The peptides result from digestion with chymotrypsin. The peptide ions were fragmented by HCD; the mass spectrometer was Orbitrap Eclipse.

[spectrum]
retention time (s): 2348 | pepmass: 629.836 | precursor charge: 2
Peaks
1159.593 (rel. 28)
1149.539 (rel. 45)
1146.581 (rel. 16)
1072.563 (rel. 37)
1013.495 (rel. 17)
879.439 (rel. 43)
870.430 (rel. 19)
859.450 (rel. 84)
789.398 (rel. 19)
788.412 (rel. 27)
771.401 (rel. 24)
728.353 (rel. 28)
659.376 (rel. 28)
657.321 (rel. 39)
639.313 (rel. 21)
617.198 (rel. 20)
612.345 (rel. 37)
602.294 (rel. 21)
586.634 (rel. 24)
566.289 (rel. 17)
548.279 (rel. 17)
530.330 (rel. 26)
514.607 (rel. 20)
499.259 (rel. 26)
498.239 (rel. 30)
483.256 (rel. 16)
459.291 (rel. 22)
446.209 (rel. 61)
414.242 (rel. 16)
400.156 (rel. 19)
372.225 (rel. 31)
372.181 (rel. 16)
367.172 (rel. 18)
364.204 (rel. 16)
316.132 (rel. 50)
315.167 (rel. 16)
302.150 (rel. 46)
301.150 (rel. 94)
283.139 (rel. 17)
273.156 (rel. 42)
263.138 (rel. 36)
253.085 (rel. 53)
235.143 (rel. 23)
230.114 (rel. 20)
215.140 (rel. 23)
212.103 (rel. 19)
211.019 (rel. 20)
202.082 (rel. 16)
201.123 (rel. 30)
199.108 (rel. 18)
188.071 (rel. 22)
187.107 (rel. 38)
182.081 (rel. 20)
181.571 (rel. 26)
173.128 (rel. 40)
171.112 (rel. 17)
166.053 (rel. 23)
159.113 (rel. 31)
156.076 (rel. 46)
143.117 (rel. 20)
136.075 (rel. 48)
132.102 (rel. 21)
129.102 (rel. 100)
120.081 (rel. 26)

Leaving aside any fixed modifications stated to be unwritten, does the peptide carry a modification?
The answer is no.

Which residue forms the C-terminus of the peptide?
Leucine or isoleucine, symbol L/I.

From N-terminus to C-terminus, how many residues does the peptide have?
A total of 13 residues.

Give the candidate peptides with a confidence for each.
VSGGVAEEAKQAL
Assignment confidence: high, 99%

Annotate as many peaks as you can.
m/z 132.102: y1+
m/z 159.113: a2+
m/z 187.107: b2+
m/z 202.082: internal-SGG
m/z 273.156: a4+
m/z 283.139: b4-H2O+
m/z 301.150: b4+
m/z 459.291: y4+
m/z 530.330: y5+
m/z 659.376: y6+
m/z 788.412: y7+
m/z 859.450: y8+
m/z 1072.563: y11+
m/z 1159.593: y12+